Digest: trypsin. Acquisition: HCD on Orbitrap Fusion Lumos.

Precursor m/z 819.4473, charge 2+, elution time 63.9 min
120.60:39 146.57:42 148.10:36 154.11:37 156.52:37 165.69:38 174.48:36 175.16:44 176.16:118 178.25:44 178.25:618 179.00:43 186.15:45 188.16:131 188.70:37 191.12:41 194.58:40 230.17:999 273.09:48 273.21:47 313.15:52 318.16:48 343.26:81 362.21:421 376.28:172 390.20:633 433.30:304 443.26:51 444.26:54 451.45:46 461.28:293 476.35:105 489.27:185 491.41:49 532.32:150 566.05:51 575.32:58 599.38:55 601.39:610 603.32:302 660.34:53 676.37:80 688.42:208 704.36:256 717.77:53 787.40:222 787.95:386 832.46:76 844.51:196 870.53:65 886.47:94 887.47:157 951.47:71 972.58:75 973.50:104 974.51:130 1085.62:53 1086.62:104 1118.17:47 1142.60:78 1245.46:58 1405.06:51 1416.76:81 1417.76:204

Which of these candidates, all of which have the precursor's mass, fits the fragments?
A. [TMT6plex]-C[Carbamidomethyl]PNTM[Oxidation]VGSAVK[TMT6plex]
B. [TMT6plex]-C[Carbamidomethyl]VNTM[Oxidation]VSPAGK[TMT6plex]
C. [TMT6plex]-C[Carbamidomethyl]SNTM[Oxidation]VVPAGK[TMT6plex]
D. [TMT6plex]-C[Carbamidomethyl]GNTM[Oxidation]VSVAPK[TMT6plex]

Choice B, [TMT6plex]-C[Carbamidomethyl]VNTM[Oxidation]VSPAGK[TMT6plex].

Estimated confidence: 99%
Assignments: 230.17 -> intact tag | 390.20 -> b1 | 601.39 -> y4 | 362.21 -> a1 | 433.30 -> y2 | 603.32 -> b3 | 461.28 -> a2 | 704.36 -> b4 | 787.40 -> b5-CH4SO | 688.42 -> y5 | 489.27 -> b2 | 376.28 -> y1 | 973.50 -> b7-CH4SO | 886.47 -> b6-CH4SO | 676.37 -> a4 | 870.53 -> y7-CH4SO | 1085.62 -> y9-CH4SO | 313.15 -> internal SPAG